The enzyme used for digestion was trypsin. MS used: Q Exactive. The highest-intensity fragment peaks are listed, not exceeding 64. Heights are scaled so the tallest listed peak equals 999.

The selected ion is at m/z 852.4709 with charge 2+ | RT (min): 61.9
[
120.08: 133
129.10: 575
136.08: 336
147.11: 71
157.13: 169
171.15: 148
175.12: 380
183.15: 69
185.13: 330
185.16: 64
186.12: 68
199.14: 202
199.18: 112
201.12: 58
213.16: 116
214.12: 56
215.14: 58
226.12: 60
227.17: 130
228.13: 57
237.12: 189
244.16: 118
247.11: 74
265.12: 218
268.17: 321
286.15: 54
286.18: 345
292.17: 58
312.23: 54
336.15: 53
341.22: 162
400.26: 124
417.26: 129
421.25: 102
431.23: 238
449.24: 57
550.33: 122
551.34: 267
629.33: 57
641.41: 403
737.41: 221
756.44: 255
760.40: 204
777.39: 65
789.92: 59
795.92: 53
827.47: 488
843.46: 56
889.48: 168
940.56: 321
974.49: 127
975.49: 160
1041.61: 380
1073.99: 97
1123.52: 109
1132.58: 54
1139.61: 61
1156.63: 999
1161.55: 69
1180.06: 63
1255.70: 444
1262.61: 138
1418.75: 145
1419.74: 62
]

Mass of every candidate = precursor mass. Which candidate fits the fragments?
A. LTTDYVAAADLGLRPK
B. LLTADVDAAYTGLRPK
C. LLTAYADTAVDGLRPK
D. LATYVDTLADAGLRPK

Candidate D. The number of matched b and y ions is 6 for A, 5 for B, 5 for C and 16 for D.

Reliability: 0.99
Peak annotations: 1156.63 y11 | 129.10 y1-H2O | 827.47 y8 | 1255.70 y12 | 641.41 y6 | 1041.61 y10 | 286.18 b3 | 136.08 Imm-Y | 185.13 b2 | 268.17 b3-H2O | 940.56 y9 | 756.44 y7 | 431.23 b4-H2O | 265.12 internal-TY | 760.40 y14²⁺ | 237.12 internal-TY-CO | 157.13 a2 | 1418.75 y13 | 400.26 y3 | 244.16 y2 | 421.25 a4 | 247.11 internal-TY-H2O | 147.11 y1 | 1139.61 y11-NH3 | 215.14 internal-TL | 449.24 b4 | 843.46 precursor-H2O²⁺ | 795.92 y15²⁺ | 336.15 internal-ATY